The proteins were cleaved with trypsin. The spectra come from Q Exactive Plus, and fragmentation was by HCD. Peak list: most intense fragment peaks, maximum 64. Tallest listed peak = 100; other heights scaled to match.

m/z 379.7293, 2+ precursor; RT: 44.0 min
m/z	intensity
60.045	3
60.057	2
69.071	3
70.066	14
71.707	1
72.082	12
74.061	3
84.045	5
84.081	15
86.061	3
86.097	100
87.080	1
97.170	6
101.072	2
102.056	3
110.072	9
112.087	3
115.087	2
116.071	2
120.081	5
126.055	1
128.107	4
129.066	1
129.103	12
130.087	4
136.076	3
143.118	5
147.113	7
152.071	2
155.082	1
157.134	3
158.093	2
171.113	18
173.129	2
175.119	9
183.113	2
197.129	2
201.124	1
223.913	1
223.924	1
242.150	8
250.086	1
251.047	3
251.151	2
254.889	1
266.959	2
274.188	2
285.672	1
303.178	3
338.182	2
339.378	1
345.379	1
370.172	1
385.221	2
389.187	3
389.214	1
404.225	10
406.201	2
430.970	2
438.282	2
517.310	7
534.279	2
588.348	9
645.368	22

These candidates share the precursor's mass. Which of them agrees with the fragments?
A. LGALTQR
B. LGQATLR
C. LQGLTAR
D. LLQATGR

A, sequence LGALTQR. Tally of matched b and y ions: 8 for A, 4 for B, 4 for C and 3 for D.

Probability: 99%
Fragment ions: 86.097 (immonium L/I) | 645.368 (y6) | 171.113 (b2) | 404.225 (y3) | 588.348 (y5) | 175.119 (y1) | 242.150 (b3) | 517.310 (y4) | 84.045 (immonium Q-NH3) | 143.118 (a2) | 74.061 (immonium T) | 112.087 (immonium R-NH3) | 303.178 (y2) | 101.072 (immonium Q) | 158.093 (y1-NH3) | 285.672 (y5-H2O++) | 129.066 (internal-GA)